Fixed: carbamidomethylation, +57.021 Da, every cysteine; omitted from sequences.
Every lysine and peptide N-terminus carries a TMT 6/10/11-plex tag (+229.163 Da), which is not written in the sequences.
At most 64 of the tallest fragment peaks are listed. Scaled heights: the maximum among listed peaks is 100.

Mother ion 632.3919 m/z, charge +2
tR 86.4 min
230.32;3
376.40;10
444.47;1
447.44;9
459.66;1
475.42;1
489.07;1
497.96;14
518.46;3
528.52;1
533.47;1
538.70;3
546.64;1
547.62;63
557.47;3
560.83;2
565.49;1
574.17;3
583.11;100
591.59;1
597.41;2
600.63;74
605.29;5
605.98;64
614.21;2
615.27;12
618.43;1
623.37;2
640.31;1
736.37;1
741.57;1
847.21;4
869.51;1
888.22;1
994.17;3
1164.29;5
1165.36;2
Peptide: TILM[Oxidation]SPK, probability 60%
Neutral mass: 1262.769 Da
Explained peaks: 376.40 is y1; 557.47 is b3

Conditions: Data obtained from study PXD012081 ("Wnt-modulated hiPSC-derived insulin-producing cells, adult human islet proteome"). Species sampled: Homo sapiens. The sample: run type: fraction series; material: hiPSC-derived pancreatic endocrine cells and adult pancreatic islets (mixed in TMT pool); extract: basic pH reversed-phase peptide fraction. The sample was digested using trypsin. The peptide ions were fragmented by CID; the mass spectrometer was Orbitrap Fusion. Expect fragment mass errors of up to 0.5 m/z.